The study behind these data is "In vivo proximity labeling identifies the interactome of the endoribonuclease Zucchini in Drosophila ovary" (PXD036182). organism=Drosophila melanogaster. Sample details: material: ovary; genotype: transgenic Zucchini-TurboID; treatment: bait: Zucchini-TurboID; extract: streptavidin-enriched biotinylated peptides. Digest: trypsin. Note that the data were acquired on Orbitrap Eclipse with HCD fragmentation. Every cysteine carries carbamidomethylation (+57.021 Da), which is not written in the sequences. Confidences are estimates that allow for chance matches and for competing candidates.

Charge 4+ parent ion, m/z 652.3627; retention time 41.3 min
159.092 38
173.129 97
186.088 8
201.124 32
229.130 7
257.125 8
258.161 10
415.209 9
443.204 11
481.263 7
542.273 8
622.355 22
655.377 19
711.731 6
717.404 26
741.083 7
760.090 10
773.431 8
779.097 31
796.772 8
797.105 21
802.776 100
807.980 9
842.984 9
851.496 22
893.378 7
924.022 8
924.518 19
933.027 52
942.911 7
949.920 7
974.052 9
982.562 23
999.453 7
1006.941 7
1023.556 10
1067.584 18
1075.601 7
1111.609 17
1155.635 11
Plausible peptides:
1) TVAGGAWVYSTTAAASVRSAVRRLR 90%
Monoisotopic mass: 2605.4201 Da
Precursor error: +0.6 ppm
Explained intensity: 75%
Precursor neutral mass: 2605.422 Da
Stretches of unproven order: T1-V2, T11-R25
Annotation:
  807.980 y15++
  851.496 y16++ +S
  933.027 y17++ +Y
  622.355 y17+++
  982.562 y18++ +V
  655.377 y18+++
  1075.601 y19++ +W
  717.404 y19+++
  741.083 y20+++ +A
  760.090 y21+++ +G
  779.097 y22+++ +G
  802.776 y23+++ +A
  201.124 b2 +TV
  842.984 y16-NH3++
  924.022 y17-H2O++
  924.518 y17-NH3++
  974.052 y18-NH3++
  173.129 a2
  186.088 internal AGG
  257.125 internal AGGA
  159.092 immonium W